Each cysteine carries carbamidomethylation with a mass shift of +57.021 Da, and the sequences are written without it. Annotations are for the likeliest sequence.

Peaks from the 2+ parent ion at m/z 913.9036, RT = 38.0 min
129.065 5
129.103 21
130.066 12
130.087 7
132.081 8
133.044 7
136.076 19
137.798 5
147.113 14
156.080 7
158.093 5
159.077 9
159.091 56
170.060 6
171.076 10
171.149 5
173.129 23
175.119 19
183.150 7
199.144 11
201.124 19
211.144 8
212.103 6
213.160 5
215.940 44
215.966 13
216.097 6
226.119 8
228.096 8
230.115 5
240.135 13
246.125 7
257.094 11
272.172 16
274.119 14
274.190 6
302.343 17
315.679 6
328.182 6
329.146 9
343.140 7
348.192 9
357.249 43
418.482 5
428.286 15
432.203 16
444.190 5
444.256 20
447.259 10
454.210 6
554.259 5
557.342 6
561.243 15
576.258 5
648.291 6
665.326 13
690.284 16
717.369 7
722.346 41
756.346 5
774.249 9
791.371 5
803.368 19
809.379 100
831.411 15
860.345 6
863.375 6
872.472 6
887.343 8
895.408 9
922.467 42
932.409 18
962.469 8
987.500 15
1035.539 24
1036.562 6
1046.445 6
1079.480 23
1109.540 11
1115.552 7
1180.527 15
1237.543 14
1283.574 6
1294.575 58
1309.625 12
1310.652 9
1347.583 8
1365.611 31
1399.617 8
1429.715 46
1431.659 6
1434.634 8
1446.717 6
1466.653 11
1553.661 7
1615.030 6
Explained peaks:
* 1294.575 = y11
* 159.091 = imm. W
* 1365.611 = y12
* 1079.480 = y8
* 175.119 = y1
* 803.368 = y6
* 932.409 = y7
* 272.172 = y2
* 432.203 = y3
* 690.284 = y5
* 1180.527 = y9
* 561.243 = y4
* 274.119 = b2
* 1237.543 = y10
* 1466.653 = y13
* 895.408 = b9
* 1347.583 = y12-H2O
* 343.140 = b3-H2O
* 1553.661 = y14
* 246.125 = a2
* 133.044 = imm. C(cam)
* 212.103 = internal-TAG-H2O
* 216.097 = internal-GGT
* 444.190 = b4-H2O
* 230.115 = internal-TAG
* 158.093 = y1-NH3
Ranked matches:
#1 WSSTAGGTFEIEECPR (firm)
Calculated mass: 1825.7941 Da | Explained intensity: 31% | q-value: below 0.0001 | From protein: Heat shock protein HSP 90-alpha (QR46_4218, A0A132NNY9) | Position in protein: 148-163 | Observed mass: 1825.793 Da

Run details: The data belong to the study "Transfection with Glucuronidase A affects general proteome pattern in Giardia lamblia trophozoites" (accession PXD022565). Source organism: Giardia duodenalis assemblage B. Recorded for this sample: strain: WBC6; material: trophozoites; genotype: wild type (untransfected); medium: modified TYI-S-33. Proteolysis: trypsin. How were the spectra acquired? On Q Exactive HF, using HCD.